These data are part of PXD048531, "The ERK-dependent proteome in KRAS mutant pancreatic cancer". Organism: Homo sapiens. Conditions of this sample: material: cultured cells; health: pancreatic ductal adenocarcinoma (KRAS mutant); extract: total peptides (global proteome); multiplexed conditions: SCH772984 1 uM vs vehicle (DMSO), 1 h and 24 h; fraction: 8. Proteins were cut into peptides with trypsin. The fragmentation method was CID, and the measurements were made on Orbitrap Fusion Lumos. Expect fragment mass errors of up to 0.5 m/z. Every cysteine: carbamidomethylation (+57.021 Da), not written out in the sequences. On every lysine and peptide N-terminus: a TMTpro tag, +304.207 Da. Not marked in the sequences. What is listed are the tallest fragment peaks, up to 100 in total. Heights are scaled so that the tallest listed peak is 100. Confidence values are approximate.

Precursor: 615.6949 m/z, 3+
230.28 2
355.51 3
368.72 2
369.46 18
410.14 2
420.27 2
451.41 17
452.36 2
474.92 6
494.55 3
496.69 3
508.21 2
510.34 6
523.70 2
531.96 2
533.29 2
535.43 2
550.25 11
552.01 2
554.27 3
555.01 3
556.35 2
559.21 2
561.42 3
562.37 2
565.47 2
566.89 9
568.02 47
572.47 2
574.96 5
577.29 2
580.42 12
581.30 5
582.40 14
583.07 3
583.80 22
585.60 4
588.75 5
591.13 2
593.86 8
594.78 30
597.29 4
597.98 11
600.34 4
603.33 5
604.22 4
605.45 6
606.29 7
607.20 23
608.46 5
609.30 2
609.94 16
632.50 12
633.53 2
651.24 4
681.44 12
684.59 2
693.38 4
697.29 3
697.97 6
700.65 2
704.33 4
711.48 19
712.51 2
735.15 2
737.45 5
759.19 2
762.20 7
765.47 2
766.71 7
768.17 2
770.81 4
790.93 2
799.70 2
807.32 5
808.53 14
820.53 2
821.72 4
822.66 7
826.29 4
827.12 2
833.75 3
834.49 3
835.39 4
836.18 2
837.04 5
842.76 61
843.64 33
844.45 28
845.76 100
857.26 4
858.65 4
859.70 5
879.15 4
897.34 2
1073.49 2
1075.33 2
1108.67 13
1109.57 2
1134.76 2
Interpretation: KPNADEMK
Probability correct: 99%
PTMs: only the fixed ones
Theoretical neutral mass: 1844.0648 Da
Error: -1.0 ppm
Matched intensity: 25%
From protein: Helicase-like transcription factor (HLTF, Q14527)
Observed mass: 1844.063 Da
Assigned peaks:
- 451.41: y1
- 582.40: y2
- 711.48: y3
- 1108.67: y7
- 555.01: y7(2+)
- 737.45: b1
- 369.46: b1(2+)
- 834.49: b2
- 568.02: b5(2+)
- 632.50: b6(2+)
- 697.97: b7(2+)
- 808.53: y4-H2O
- 609.94: prec-H2O(3+)
- 452.36: y1 M+1
- 712.51: y3 M+1
- 1109.57: y7 M+1